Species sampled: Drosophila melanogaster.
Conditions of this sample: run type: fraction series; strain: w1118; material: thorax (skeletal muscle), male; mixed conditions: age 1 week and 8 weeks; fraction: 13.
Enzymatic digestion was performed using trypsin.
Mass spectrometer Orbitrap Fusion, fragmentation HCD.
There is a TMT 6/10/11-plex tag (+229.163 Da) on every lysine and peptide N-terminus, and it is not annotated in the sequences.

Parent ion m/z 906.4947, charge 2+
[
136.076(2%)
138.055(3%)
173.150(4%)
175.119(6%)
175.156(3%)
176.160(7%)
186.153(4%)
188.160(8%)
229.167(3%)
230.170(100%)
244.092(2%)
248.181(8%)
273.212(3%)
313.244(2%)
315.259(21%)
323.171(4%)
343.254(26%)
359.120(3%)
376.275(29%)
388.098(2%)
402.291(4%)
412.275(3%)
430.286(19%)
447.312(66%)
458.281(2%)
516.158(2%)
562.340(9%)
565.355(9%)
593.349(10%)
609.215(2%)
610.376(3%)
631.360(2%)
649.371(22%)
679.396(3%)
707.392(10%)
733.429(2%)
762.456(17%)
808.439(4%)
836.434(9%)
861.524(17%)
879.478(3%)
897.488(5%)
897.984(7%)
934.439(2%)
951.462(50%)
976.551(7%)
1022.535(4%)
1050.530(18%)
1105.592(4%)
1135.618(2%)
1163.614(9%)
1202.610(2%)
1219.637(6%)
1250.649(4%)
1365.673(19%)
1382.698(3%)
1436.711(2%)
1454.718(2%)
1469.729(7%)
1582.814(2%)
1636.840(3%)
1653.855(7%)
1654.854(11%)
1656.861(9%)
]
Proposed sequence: LSYNEDVLSDAK
Confidence in the match: 0.99
Next best: -
Mods: only the fixed ones
Chemical formula: C74[13C]8H132N16[15N]2O27
Precursor mass error: +1.7 ppm
Matched intensity: 84%
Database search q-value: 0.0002
Assigned peaks:
[
136.076(2%) [imm(Y)]
138.055(3%) [unknown]
173.150(4%) [unknown]
175.119(6%) [unknown]
175.156(3%) [unknown]
176.160(7%) [unknown]
186.153(4%) [unknown]
188.160(8%) [unknown]
229.167(3%) [unknown]
230.170(100%) [whole tag]
244.092(2%) [int NE]
248.181(8%) [unknown]
273.212(3%) [unknown]
313.244(2%) [unknown]
315.259(21%) [a1]
323.171(4%) [unknown]
343.254(26%) [b1]
359.120(3%) [int NED]
376.275(29%) [y1]
388.098(2%) [unknown]
402.291(4%) [a2]
412.275(3%) [b2-H2O]
430.286(19%) [b2]
447.312(66%) [y2]
458.281(2%) [unknown]
516.158(2%) [unknown]
562.340(9%) [y3]
565.355(9%) [a3]
593.349(10%) [b3]
609.215(2%) [unknown]
610.376(3%) [unknown]
631.360(2%) [y4-H2O]
649.371(22%) [y4]
679.396(3%) [a4]
707.392(10%) [b4]
733.429(2%) [unknown]
762.456(17%) [y5]
808.439(4%) [a5]
836.434(9%) [b5]
861.524(17%) [y6]
879.478(3%) [unknown]
897.488(5%) [prec-H2O(2+)]
897.984(7%) [prec-NH3(2+)]
934.439(2%) [b6-NH3]
951.462(50%) [b6]
976.551(7%) [y7]
1022.535(4%) [a7]
1050.530(18%) [b7]
1105.592(4%) [y8]
1135.618(2%) [a8]
1163.614(9%) [b8]
1202.610(2%) [y9-NH3]
1219.637(6%) [y9]
1250.649(4%) [b9]
1365.673(19%) [b10]
1382.698(3%) [y10]
1436.711(2%) [b11]
1454.718(2%) [unknown]
1469.729(7%) [y11]
1582.814(2%) [unknown]
1636.840(3%) [unknown]
1653.855(7%) [unknown]
1654.854(11%) [unknown]
1656.861(9%) [unknown]
]